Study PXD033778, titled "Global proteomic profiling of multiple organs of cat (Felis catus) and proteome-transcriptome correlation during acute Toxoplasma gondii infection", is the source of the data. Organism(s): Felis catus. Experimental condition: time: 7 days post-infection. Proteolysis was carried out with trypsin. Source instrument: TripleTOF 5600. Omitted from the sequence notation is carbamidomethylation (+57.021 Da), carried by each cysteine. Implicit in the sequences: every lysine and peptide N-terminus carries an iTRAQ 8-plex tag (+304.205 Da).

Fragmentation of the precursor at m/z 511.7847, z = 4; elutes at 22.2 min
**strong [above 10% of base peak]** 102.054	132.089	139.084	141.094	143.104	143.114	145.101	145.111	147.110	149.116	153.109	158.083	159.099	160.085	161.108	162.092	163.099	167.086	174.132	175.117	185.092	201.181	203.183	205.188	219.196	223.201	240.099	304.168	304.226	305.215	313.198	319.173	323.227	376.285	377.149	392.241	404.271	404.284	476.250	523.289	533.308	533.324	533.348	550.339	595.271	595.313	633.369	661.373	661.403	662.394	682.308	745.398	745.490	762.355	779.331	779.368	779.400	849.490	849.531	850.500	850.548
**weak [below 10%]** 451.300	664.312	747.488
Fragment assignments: y1+ +R (175.12), y3+ +SG (319.17), y6+ +SFE (682.31), y7+ +P (779.37), b1+ +V (404.28), b2+ +E (533.32), b3+ +Q (661.37), y6-H2O+ (664.31), y7-NH3+ (762.36), a1+ (376.29), immonium E (102.05), tag ion (305.22)
Candidate: VEQATKPSFESGR, probability 0.99
Elemental formula: C75[13C]14H146N24[15N]2O28; Calculated monoisotopic mass: 2043.1210 Da; Mass error: -5.5 ppm; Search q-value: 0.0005; Observed mass: 2043.110 Da